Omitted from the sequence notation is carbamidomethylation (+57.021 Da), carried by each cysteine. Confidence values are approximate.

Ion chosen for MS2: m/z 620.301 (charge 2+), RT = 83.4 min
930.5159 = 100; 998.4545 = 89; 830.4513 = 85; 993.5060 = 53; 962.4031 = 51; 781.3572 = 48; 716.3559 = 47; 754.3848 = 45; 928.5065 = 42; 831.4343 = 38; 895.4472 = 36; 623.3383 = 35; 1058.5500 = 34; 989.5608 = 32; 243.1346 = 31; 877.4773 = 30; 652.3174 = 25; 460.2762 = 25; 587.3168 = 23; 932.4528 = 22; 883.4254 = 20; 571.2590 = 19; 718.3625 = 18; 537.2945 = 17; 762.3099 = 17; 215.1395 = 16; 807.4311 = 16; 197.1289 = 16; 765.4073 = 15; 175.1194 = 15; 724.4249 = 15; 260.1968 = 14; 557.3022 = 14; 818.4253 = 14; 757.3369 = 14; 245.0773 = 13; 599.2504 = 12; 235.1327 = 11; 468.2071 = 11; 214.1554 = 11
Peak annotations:
* 260.1968 = y2+ +LK
* 460.2762 = y4+ +AE
* 623.3383 = y5+ +Y
* 754.3848 = y6+ +M
* 883.4254 = y7+ +E
* 998.4545 = y8+ +D
* 468.2071 = b4-H2O+
* 599.2504 = b5-H2O+
* 762.3099 = b6-H2O+
* 962.4031 = b8-H2O+
* 214.1554 = a2+
ID: QIDEMYAELK [very strong]
Matched intensity: 28%; Bond coverage: 6 of 9; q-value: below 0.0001; Protein: AMP-binding enzyme domain-containing protein (BN1205_004020, B9QDD7); Location: 777-786; Organism: Toxoplasma gondii; Precursor neutral mass: 1238.587 Da

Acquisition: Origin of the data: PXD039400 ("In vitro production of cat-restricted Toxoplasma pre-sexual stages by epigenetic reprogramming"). Species listed for the study: Homo sapiens and Toxoplasma gondii RH. The protease used was trypsin. These spectra were measured on Q Exactive HF.